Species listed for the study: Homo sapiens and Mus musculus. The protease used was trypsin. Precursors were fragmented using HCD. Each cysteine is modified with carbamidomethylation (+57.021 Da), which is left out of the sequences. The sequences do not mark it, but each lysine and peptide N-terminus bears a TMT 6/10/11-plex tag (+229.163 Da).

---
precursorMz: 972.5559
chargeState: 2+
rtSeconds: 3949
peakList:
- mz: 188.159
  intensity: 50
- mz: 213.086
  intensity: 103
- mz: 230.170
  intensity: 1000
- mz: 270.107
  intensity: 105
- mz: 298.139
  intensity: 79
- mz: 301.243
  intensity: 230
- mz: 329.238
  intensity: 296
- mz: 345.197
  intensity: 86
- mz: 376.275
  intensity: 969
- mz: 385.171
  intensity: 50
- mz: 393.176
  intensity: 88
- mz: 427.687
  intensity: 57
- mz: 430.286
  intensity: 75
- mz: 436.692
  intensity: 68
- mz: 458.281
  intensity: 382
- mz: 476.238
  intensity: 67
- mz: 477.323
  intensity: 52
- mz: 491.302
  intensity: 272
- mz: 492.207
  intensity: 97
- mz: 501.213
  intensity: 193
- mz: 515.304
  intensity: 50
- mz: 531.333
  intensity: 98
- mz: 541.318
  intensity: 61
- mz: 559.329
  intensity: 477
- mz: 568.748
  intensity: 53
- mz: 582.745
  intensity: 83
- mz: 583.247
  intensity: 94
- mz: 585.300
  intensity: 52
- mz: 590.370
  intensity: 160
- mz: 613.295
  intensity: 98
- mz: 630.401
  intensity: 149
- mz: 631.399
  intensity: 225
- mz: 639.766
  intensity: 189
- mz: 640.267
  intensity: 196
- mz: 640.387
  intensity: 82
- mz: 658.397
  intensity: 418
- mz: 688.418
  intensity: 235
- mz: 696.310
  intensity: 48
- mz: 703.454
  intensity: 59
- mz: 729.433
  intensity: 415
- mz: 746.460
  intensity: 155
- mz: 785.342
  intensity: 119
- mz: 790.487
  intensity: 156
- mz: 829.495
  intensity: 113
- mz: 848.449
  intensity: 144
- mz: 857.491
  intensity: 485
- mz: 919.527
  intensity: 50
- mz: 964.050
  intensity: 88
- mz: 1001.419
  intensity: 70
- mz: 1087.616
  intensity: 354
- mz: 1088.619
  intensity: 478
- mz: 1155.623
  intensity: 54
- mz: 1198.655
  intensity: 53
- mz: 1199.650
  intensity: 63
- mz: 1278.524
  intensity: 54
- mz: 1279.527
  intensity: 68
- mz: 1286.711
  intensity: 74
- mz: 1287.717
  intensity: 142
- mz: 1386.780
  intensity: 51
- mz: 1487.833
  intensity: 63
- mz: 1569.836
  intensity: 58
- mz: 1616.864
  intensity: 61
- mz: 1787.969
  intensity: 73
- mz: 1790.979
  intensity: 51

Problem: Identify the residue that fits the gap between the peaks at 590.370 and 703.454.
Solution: Peak-to-peak difference 113.084; matches leucine or isoleucine (L/I), residue mass 113.084.

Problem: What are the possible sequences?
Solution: VETVAQPAESLVDK
Estimated probability: 99%

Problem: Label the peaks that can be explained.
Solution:
230.170 → tag ion
376.275 → y1
857.491 → b6
1088.619 → y8 iso1
559.329 → b3
658.397 → b4
729.433 → b5
458.281 → b2
1087.616 → y8
329.238 → b1
491.302 → y2
301.243 → a1
590.370 → y3
790.487 → y5
630.401 → a4
829.495 → a6
531.333 → a3
964.050 → prec-17^2
640.387 → b4-18
298.139 → internal PAE
430.286 → a2
1286.711 → y10
1199.650 → y9-17 iso1
541.318 → b3-18
703.454 → y4
1198.655 → y9-17
385.171 → internal PAES
919.527 → y6
Probably co-isolated: DMHGDSEYNIM(ox)FGPDICGPGTK, 3+, precursor 972.45. Ions: b2 476.238, y2 477.323, b3 613.295, y4 631.399, y5 688.418, b5 785.342, y6 848.449, b7 1001.419, b9 1278.524